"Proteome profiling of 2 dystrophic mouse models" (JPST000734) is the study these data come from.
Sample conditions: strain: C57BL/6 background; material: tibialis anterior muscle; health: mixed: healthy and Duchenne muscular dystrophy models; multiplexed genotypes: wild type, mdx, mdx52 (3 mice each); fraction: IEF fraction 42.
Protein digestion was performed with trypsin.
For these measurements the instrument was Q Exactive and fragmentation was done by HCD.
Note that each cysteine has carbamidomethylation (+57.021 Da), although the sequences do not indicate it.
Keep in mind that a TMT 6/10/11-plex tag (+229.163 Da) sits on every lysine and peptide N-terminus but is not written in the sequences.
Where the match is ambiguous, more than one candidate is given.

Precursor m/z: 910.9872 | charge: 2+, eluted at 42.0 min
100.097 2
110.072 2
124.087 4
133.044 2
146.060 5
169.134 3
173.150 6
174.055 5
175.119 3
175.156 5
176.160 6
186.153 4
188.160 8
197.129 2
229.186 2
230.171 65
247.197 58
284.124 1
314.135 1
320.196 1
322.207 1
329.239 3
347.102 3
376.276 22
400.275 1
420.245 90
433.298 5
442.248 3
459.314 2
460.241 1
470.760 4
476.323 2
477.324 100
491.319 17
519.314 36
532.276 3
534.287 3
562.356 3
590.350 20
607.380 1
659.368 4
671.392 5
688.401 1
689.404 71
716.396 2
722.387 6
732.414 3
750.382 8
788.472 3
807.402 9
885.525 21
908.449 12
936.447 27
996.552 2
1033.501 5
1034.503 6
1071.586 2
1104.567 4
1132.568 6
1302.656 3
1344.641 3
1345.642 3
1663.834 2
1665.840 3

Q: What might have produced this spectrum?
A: W(+3.99)VACGEPVPDTK [good, 90%]

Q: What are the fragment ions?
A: 376.276 -> y1+, 477.324 -> y2+, 689.404 -> y4+, 788.472 -> y5+, 885.525 -> y6+, 1071.586 -> y8+, 1302.656 -> y10+, 420.245 -> b1+, 519.314 -> b2+, 590.350 -> b3+, 750.382 -> b4+, 807.402 -> b5+, 936.447 -> b6+, 1033.501 -> b7+, 1132.568 -> b8+, 1344.641 -> b10+, 459.314 -> y2-H2O+, 671.392 -> y4-H2O+, 996.552 -> y7-H2O+, 491.319 -> a2+, 562.356 -> a3+, 722.387 -> a4+, 908.449 -> a6+, 1104.567 -> a8+, 169.134 -> PV-CO internal, 197.129 -> PV internal, 284.124 -> GEP internal, 314.135 -> PDT internal, 347.102 -> CGE internal, 133.044 -> imm. C(cam), 230.171 -> whole tag, 1034.503 -> b7+ 13C, 1345.642 -> b10+ 13C

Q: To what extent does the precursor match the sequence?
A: That is an error of +3.0 ppm, since the calculated m/z is 910.9845.

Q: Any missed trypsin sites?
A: No, none.

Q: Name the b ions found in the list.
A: b1, b2, b3, b4, b5, b6, b7, b8 and b10.

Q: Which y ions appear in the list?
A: y1, y2, y4, y5, y6, y8 and y10.